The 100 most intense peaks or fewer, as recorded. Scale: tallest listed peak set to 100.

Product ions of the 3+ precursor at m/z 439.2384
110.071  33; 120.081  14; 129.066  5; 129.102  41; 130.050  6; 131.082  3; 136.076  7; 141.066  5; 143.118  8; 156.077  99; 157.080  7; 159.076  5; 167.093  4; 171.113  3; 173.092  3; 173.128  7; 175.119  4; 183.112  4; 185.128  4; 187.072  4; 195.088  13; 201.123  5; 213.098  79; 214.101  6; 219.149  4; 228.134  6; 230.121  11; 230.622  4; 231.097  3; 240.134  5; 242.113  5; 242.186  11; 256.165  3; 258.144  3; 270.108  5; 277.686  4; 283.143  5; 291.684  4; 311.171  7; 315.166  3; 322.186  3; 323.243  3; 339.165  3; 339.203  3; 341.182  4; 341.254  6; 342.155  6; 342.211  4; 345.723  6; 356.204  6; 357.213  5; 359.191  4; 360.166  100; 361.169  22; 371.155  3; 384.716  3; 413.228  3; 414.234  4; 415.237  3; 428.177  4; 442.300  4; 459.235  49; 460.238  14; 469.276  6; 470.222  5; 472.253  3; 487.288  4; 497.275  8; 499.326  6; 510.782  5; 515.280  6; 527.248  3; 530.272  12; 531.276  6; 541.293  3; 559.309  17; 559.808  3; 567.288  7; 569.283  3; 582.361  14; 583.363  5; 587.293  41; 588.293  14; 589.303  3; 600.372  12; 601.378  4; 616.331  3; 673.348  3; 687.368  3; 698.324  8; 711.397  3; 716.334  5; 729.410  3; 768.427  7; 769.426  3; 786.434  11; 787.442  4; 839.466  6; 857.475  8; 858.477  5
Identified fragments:
y1 156.077
y2 213.098
y3 360.166
y4 459.235
y4(2+) 230.121
y5 530.272
y6 587.293
y7 716.334
b2 242.186
b3 341.254
b4 442.300
b5 499.326
b6 600.372
b7 729.410
b8 786.434
b9 857.475
y2-18 195.088
y3-18 342.155
y7-18 698.324
b3-18 323.243
b6-18 582.361
b6-18(2+) 291.684
b7-18 711.397
b7-18(2+) 356.204
b8-18 768.427
b8-18(2+) 384.716
b9-18 839.466
internal GA 129.066
internal TG-28 131.082
internal TG-18 141.066
internal AV-28 143.118
internal TG 159.076
internal AV 171.113
internal VT-28 173.128
internal VT-18 183.112
internal EG 187.072
internal VT 201.123
internal GAV 228.134
internal TE 231.097
internal VTG-18 240.134
internal VTG 258.144
internal VTGT 359.191
Imm-H 110.071
Imm-F 120.081
y1 13C 157.080
y2 13C 214.101
y4(2+) 13C 230.622
y3 13C 361.169
y4 13C 460.238
y5 13C 531.276
b6-18 13C 583.363
y6 13C 588.293
b6 13C 601.378
b8-18 13C 769.426
b8 13C 787.442
b9 13C 858.477
Peptide call: LKVTGTEGAVFGH
Certainty: strong
Modifications: none; Elemental formula: C59H94N16O18; Calculated monoisotopic mass: 1314.6932 Da; Cleavages seen: 11 of 12; Protein: Zeta-sarcoglycan (SGCZ, Q96LD1); Taxon: Homo sapiens; Residues the ladder does not order: L1-K2

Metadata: The sample derives from Homo sapiens. Fragmentation used: HCD.